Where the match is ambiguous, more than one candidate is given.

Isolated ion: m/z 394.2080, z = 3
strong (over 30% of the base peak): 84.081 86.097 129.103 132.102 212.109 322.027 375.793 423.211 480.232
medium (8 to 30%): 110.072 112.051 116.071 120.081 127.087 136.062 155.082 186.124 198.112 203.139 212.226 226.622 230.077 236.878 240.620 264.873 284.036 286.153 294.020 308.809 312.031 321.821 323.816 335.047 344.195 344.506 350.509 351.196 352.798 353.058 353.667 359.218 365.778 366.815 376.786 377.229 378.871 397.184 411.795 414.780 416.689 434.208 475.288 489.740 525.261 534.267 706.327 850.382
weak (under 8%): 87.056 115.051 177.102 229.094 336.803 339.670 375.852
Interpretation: REHGPESGKAL
P(correct): 99%
Modifications: none; Precursor mass error: +2.1 ppm; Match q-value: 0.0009; Source protein: Zinc finger and SCAN domain-containing protein 25 (ZSCAN25, Q6NSZ9); Order taken from the database: R1-E2, P5-E6
Labelled peaks:
84.081  Imm-K-NH3
86.097  Imm-L/I
110.072  Imm-H
132.102  y1
203.139  y2
212.109  b3++
240.620  b4++
286.153  b2
344.195  int. SGKA
351.196  y7++
353.667  b6++
397.184  b7++
416.689  b8-H2O++
423.211  b3
475.288  y5
480.232  b4
489.740  b9++
525.261  b10++
706.327  b6
850.382  b8

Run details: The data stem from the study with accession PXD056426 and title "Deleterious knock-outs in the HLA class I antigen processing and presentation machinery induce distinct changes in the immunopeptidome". Source species: Homo sapiens. Recorded for this sample: strain: HAP1; material: cultured cells; extract: HLA class I immunopeptides (W6/32 immunoprecipitation). The peptides went into the measurement without being digested by a protease. The fragmentation method was HCD, and the measurements were made on Q Exactive HF.